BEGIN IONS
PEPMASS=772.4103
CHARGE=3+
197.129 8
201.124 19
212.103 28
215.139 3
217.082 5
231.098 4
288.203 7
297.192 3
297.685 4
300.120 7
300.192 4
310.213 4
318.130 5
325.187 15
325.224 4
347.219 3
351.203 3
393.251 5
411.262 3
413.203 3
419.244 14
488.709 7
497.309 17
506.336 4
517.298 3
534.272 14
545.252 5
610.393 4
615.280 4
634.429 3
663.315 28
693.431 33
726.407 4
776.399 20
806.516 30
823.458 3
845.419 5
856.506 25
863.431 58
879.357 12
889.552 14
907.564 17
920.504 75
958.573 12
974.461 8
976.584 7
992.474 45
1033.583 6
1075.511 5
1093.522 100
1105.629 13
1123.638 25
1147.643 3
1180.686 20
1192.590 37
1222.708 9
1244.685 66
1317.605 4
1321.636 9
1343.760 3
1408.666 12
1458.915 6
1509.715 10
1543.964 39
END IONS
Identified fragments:
288.203 y2 +IR
419.244 y3 +M
534.272 y4 +D
663.315 y5 +E
776.399 y6 +L
863.431 y7 +S
992.474 y8 +E
1093.522 y9 +T
1192.590 y10 +V
1321.636 y11 +E
1408.666 y12 +S
1509.715 y13 +T
497.309 b5
297.685 b6^2+ +P
693.431 b7 +V
347.219 b7^2+
806.516 b8 +I
907.564 b9 +T
1123.638 b11 +SE
1222.708 b12 +V
845.419 y7-H2O
974.461 y8-H2O
1075.511 y9-H2O
889.552 b9-H2O
976.584 b10-H2O
1105.629 b11-H2O
197.129 internal-PV
201.124 internal-VT
215.139 internal-IT
217.082 internal-SE
231.098 internal-TE
297.192 internal-AKP
300.120 internal-TSE-H2O
310.213 internal-PVI
318.130 internal-TSE
325.224 internal-KPV
393.251 internal-PVPV
411.262 internal-PVIT
506.336 internal-PVPVI
Putative IDs:
- TAKPVPVITSEVTESLEDMIR: 0.99
PTMs: none
Molecular formula: C100H171N25O35S
Monoisotopic mass: 2314.2090 Da
Intensity explained: 63%
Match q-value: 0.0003
Taxon: Saccharomyces cerevisiae
Precursor neutral mass: 2314.209 Da
Residues the ladder does not order: T1-V5, I20-R21

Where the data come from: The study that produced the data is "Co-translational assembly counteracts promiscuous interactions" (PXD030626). The material is from Saccharomyces cerevisiae. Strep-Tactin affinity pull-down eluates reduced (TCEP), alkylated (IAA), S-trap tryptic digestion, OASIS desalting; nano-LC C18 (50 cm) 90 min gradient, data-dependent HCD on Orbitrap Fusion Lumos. The sample: material: affinity pull-down eluate. Digestion protease: trypsin. Instrument of acquisition: Orbitrap Fusion Lumos. Fragment peaks have been charge-reduced to 1+ wherever their charge could be determined.